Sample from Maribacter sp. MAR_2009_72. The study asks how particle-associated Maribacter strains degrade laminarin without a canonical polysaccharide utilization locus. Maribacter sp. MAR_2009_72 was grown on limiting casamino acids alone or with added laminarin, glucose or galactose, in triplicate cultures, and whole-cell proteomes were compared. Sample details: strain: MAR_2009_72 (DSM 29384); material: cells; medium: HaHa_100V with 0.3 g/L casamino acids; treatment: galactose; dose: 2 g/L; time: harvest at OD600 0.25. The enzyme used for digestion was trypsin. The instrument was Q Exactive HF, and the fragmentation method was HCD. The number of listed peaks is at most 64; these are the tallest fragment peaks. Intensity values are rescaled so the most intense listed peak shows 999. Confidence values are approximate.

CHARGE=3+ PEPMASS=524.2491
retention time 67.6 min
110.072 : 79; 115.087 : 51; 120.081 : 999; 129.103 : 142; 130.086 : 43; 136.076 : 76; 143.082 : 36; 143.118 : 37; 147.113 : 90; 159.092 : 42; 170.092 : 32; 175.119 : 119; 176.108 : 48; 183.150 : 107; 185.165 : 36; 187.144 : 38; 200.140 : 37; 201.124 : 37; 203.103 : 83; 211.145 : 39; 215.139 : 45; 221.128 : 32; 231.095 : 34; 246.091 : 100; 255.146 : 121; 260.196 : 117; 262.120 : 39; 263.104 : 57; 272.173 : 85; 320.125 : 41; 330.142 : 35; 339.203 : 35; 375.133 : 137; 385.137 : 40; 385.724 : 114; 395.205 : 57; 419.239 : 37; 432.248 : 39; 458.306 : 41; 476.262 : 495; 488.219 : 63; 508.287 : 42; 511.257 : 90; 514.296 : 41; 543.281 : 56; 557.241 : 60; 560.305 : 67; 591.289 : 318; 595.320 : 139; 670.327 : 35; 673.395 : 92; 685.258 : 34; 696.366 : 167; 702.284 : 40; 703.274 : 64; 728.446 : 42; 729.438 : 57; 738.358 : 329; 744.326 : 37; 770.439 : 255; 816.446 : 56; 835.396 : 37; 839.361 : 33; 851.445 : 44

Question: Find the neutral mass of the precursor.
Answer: 1569.725 Da, calculated as (m/z − 1.00728) × 3.

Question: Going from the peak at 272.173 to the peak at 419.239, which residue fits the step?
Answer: Taking the difference yields 147.066, in agreement with phenylalanine (F), residue mass 147.068.

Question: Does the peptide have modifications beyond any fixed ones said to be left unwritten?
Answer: None to report.

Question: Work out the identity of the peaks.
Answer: imm. F at 120.081 | y4 at 476.262 | y6 at 738.358 | y5 at 591.289 | y2-NH3 at 255.146 | y1 at 175.119 | y2 at 272.173 | b7-NH3 at 703.274 | internal FD at 263.104 | y7 at 851.445 | internal DGF at 320.125 | b7-H2O at 702.284 | y3 at 419.239 | b3 at 330.142

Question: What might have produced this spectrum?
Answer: NSQADGFIFDGFPR
Assignment confidence: near certain
Likely also present: NMEIISIPLQGDLK (3+), giving y1 at 147.113 | b2 at 246.091 | y2 at 260.196 | b3 at 375.133 | y4 at 432.248 | b4 at 488.219 | y5 at 560.305 | y7 at 770.439